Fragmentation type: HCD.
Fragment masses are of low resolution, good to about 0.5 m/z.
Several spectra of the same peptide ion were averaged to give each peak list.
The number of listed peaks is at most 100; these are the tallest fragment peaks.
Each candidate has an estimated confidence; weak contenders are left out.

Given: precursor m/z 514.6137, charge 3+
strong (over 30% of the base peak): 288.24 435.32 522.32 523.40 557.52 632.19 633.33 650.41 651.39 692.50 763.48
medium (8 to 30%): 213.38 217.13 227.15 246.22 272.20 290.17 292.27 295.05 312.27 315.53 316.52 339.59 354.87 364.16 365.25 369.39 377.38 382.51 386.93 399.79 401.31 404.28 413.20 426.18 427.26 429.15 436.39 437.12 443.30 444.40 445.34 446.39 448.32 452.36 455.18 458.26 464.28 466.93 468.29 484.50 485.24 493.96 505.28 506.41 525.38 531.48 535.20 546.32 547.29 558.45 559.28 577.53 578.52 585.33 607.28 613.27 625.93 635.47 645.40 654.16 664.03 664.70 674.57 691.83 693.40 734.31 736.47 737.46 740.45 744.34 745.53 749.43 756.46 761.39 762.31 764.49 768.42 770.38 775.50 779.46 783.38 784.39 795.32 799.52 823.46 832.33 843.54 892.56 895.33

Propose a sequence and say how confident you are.
KL[Label:13C(6)]ESLDAEQSFIR 0.99

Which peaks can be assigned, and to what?
ion	m/z
y4	522.32
y5	650.41
b7	763.48
b6	692.50
y3	435.32
y2	288.24
y5 isotope	651.39
y4 isotope	523.40
b8	892.56
y6	779.46
b6 isotope	693.40
b7 isotope	764.49
b4	464.28
b3	377.38
y3 isotope	436.39

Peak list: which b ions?
b3, b4, b6, b7 and b8.

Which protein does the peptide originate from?
Transcriptional regulatory protein BaeR (baeR, P69228), residues 211 to 223.